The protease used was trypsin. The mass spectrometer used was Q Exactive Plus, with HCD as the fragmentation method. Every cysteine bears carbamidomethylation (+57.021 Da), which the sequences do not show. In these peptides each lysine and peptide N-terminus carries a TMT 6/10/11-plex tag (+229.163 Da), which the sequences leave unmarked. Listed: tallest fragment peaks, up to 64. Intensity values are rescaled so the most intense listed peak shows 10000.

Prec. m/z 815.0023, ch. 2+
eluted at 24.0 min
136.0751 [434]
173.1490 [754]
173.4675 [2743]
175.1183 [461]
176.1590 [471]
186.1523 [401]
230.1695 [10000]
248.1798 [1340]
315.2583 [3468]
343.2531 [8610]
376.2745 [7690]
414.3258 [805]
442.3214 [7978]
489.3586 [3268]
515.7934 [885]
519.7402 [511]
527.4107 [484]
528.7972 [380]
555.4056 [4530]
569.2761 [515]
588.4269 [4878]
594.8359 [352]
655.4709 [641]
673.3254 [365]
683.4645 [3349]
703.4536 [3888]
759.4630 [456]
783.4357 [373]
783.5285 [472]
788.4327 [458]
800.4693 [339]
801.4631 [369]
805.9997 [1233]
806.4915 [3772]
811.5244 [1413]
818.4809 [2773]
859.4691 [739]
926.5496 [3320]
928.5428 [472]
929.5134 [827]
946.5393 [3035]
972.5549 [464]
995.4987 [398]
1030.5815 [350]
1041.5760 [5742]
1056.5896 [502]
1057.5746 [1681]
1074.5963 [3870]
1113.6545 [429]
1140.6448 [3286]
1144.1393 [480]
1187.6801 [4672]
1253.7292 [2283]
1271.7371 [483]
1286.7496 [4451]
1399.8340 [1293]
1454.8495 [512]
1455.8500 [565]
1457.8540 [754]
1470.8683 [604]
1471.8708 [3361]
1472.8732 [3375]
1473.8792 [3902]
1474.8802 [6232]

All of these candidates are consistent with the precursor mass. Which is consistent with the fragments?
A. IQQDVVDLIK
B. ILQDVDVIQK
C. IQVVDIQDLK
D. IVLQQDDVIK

IVLQQDDVIK, choice D. Totals of matched b and y ions: 6 for A, 4 for B, 6 for C and 18 for D.

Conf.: high
Peak identities: y1 = 376.2745; y2 = 489.3586; y3 = 588.4269; y4 = 703.4536; y5 = 818.4809; y6 = 946.5393; y7 = 1074.5963; y8 = 1187.6801; y9 = 1286.7496; b1 = 343.2531; b2 = 442.3214; b3 = 555.4056; b4 = 683.4645; b5 = 811.5244; b6 = 926.5496; b7 = 1041.5760; b8 = 1140.6448; b9 = 1253.7292; y5-H2O = 800.4693; y6-NH3 = 929.5134; y7-H2O = 1056.5896; y7-NH3 = 1057.5746; y7-H2O^2+ = 528.7972; a1 = 315.2583; a2 = 414.3258; a3 = 527.4107; a4 = 655.4709; a5 = 783.5285; prec-H2O^2+ = 805.9997; prec-NH3^2+ = 806.4915; whole tag = 230.1695